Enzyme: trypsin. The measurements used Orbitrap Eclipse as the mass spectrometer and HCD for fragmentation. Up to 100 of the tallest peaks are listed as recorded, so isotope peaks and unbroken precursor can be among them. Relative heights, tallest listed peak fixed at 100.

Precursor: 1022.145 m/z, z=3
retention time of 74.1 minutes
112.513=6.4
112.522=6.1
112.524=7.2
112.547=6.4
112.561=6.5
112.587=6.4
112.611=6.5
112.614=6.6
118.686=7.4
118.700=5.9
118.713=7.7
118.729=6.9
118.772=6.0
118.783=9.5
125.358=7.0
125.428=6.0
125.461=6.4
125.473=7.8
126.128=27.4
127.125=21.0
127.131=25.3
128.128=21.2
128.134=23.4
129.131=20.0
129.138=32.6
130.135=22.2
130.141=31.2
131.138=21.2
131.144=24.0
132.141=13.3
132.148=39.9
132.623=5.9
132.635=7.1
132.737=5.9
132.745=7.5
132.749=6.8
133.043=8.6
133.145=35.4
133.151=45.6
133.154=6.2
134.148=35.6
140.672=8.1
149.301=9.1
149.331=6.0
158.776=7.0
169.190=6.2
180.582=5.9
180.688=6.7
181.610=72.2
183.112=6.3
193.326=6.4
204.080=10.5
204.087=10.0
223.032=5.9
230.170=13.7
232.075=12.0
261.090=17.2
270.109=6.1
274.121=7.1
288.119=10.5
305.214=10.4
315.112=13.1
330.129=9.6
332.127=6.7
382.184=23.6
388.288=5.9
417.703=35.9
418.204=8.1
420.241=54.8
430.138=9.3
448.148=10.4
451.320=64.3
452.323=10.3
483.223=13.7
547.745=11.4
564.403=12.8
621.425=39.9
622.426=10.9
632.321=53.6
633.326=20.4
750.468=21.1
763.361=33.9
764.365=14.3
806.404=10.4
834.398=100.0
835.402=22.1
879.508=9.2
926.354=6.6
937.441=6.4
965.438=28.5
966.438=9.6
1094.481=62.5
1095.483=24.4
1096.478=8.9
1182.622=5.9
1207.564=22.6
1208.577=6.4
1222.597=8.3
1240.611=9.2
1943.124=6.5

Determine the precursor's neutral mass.
3063.413 Da [(m/z − 1.00728) × 3].

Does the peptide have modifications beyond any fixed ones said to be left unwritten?
Yes. To report: a TMTpro tag on the N-terminus, carbamidomethylation on C9 and a TMTpro tag on K22.

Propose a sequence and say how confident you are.
1) [+304.2071]-DPDMAMEIC[+57.0215]ATDAVDDMEEGLK[+304.2071] (confident, 99%)

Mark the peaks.
451.320 (y1), 564.403 (y2), 621.425 (y3), 750.468 (y4), 879.508 (y5), 1240.611 (y8), 420.241 (b1), 632.321 (b3), 763.361 (b4), 834.398 (b5), 965.438 (b6), 1094.481 (b7), 1207.564 (b8), 1222.597 (y8-18), 806.404 (a5), 937.441 (a6), 204.080 (int. C[+57.0215]A-28), 232.075 (int. C[+57.0215]A), 261.090 (int. ME), 270.109 (int. ATD-18), 274.121 (int. IC[+57.0215]), 288.119 (int. ATD), 330.129 (int. VDD), 332.127 (int. AME), 448.148 (int. C[+57.0215]ATD), 133.043 (immonium C(cam)), 305.214 (whole tag), 126.128 (reporter ion), 127.125 (reporter ion), 127.131 (reporter ion), 128.128 (reporter ion), 128.134 (reporter ion), 129.131 (reporter ion), 129.138 (reporter ion), 130.135 (reporter ion), 130.141 (reporter ion), 131.138 (reporter ion), 131.144 (reporter ion), 132.141 (reporter ion), 132.148 (reporter ion), 133.145 (reporter ion), 133.151 (reporter ion), 133.154 (reporter ion), 134.148 (reporter ion), 452.323 (y1 isotope), 622.426 (y3 isotope), 633.326 (b3 isotope), 764.365 (b4 isotope), 835.402 (b5 isotope), 966.438 (b6 isotope), 1095.483 (b7 isotope), 1096.478 (b7 2nd isotope), 1208.577 (b8 isotope)

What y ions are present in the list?
y1, y2, y3, y4, y5 and y8.